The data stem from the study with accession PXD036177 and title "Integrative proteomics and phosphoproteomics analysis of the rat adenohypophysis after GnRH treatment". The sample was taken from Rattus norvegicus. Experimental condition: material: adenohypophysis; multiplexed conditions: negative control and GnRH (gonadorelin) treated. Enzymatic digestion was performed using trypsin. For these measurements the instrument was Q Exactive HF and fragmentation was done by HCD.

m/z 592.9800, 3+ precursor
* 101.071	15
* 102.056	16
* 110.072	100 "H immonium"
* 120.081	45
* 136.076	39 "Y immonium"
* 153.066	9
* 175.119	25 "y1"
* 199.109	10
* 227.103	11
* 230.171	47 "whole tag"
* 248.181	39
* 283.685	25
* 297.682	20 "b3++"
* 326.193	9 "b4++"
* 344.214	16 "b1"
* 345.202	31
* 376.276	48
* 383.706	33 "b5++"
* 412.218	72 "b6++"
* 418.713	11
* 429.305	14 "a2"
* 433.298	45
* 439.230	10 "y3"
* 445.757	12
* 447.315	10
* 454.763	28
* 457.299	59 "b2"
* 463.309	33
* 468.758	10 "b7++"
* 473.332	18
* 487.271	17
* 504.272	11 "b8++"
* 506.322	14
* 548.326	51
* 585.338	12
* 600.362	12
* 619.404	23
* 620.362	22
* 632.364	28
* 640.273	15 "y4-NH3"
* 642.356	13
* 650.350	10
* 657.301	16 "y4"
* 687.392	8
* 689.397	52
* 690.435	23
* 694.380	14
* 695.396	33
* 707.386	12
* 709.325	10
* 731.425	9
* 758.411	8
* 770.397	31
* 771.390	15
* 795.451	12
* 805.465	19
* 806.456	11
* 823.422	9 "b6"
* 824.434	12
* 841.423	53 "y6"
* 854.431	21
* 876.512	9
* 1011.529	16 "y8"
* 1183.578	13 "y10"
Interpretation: [+229.1629]-NLHGDGIALW[+31.9898]YTR
ID confidence: 90%
Chemical formula: C77[13C]4H122N21[15N]O23
Monoisotopic mass: 1775.9158 Da
Intensity explained: 39%
Backbone bonds with an ion: 11 of 12
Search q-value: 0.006
From protein: Lman2 protein (Lman2, B0BNG3)
Protein's organism: Rattus norvegicus
Precursor neutral mass: 1775.918 Da
Residues whose order the peaks leave open: Y11-T12